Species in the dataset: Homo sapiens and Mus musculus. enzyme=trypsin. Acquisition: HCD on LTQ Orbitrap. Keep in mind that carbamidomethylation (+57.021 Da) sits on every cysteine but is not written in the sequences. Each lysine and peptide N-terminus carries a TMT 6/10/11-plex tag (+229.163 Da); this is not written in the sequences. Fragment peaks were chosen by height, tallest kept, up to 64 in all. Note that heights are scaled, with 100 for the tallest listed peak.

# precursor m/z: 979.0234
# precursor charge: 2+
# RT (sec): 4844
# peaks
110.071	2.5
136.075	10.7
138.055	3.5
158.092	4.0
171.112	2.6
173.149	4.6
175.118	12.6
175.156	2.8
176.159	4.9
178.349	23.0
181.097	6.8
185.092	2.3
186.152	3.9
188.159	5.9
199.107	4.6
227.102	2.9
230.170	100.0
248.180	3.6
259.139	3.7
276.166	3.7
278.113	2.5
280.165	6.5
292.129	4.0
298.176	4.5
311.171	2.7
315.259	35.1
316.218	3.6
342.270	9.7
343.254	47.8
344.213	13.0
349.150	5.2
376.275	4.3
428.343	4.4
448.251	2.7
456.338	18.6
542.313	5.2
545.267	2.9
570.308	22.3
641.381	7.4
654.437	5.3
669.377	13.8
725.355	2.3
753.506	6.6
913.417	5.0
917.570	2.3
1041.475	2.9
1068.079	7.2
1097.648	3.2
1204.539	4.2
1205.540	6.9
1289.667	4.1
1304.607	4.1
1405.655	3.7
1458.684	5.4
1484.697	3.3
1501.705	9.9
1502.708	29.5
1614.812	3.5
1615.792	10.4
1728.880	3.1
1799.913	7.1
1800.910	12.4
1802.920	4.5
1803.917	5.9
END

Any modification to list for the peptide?
Negative.

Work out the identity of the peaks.
175.118 [y(1)], 276.166 [y(2)], 448.251 [y(4)], 725.355 [y(6)], 913.417 [y(8)], 1041.475 [y(9)], 1204.539 [y(10)], 1501.705 [y(13)], 343.254 [b(1)], 456.338 [b(2)], 654.437 [b(4)], 753.506 [b(5)], 158.092 [y(1)-NH3], 259.139 [y(2)-NH3], 545.267 [y(5)-NH3], 315.259 [a(1)], 428.343 [a(2)], 280.165 [internal-PTV-H2O], 298.176 [internal-PTV], 349.150 [internal-YQG], 136.075 [immonium Y], 230.170 [tag ion]

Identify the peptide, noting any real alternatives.
ILPTVYQGMYNATTR (near certain)

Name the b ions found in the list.
b1, b2, b4 and b5.

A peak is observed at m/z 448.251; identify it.
The peak at m/z 448.251 belongs to y(4), i.e. the last 4 residues (ATTR), charge 1+.